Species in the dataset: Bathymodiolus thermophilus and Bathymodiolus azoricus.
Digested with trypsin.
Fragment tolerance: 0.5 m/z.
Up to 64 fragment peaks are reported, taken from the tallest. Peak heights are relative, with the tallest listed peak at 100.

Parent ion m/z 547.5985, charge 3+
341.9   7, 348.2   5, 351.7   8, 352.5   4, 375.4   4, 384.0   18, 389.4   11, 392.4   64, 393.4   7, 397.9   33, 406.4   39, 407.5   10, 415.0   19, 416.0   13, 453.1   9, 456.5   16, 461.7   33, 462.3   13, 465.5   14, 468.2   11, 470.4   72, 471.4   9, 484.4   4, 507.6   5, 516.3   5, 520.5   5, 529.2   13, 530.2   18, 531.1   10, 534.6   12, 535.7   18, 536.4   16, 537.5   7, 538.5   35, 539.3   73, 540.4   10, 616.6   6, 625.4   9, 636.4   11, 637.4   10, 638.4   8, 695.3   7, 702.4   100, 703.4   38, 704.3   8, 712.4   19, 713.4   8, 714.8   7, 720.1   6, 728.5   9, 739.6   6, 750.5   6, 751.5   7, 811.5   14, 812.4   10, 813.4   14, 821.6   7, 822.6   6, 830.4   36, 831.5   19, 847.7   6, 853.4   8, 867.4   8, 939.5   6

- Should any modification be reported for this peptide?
  No modification to report.

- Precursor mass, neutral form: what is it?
  Applying (m/z − 1.00728) × 3 yields 1639.774 Da.

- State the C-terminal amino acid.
  Lysine (K).

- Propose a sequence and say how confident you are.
  ANFHGANVQYFGSTK - 0.99

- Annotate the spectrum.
  y6++	351.7
y4	392.4
y4 iso1	393.4
b8++	406.4
y8-H2O++	456.5
y8++	465.5
b9++	470.4
y5	539.3
y5 iso1	540.4
b11++	625.4
y6	702.4
y6 iso1	703.4
b7	712.4
b7 iso1	713.4
y13++	728.5
b8	811.5
y7-NH3	813.4
y7	830.4
y7 iso1	831.5
b9	939.5

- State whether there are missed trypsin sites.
  Count: 0.